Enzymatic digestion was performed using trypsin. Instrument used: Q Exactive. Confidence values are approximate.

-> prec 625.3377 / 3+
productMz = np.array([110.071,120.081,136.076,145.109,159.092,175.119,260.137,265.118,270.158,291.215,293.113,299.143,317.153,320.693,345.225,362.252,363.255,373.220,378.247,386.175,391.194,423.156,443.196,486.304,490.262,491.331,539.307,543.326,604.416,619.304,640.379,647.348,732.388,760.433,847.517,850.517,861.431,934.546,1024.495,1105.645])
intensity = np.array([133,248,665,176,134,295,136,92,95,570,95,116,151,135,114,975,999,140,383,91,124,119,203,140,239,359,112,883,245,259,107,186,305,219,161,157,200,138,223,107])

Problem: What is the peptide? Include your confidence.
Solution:
* [+144.1021]-DILGPPLYELEVSER (99%)

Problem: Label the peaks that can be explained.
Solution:
  136.076 imm(Y)
  145.109 tag ion
  175.119 y1
  260.137 b1
  345.225 a2
  373.220 b2
  391.194 y3
  486.304 b3
  490.262 y4
  543.326 b4
  619.304 y5
  640.379 b5
  732.388 y6
  850.517 b7
  861.431 y7
  1024.495 y8

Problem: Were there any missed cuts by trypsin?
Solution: None were missed.

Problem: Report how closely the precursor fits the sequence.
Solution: Since the calculated m/z is 625.3391, the error works out to -2.2 ppm.

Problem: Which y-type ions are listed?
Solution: y1, y3, y4, y5, y6, y7 and y8.

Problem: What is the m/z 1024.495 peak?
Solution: The annotation at m/z 1024.495 is y8, which stands for the last 8 residues (YELEVSER), charge 1+.